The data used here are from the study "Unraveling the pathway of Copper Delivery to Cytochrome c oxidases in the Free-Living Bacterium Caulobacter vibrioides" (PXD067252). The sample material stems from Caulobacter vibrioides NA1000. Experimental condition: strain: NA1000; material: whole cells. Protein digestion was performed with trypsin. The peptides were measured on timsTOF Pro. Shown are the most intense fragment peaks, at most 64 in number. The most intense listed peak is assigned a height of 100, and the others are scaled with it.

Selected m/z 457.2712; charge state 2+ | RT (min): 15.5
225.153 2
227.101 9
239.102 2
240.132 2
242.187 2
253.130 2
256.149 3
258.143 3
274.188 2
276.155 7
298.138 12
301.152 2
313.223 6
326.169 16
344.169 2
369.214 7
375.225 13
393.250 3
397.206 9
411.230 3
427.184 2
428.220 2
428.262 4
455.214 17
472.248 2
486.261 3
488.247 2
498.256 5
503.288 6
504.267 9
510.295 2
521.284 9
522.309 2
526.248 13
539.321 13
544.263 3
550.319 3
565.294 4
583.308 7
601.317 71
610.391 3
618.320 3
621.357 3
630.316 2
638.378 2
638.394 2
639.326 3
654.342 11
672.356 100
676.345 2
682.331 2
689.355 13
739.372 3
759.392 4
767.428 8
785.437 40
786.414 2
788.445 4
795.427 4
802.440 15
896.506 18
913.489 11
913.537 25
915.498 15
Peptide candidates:
1. KIAPEVEK (prob. 99%)
Formula: C41H72N10O13
Calculated mass: 912.5280 Da
Error: -0.2 ppm
Matched intensity: 68%
Bond coverage: 7 of 7
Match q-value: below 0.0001
Protein: Membrane protein insertase YidC (yidC, B8H1E8)
Residues: 419-426
Species: Caulobacter vibrioides
Order not shown by the fragments: none
Annotation:
int. PE: 227.101
b2: 242.187
y2-H2O: 258.143
y2: 276.155
int. APE: 298.138
b3: 313.223
int. PEV: 326.169
y3: 375.225
b4-NH3: 393.250
int. APEV: 397.206
int. PEVE: 455.214
y4-H2O: 486.261
y4: 504.267
b5: 539.321
y5-H2O: 583.308
y5: 601.317
a6: 610.391
b6-NH3: 621.357
b6: 638.394
y6-H2O: 654.342
y6: 672.356
b7: 767.428
y7: 785.437
prec: 913.537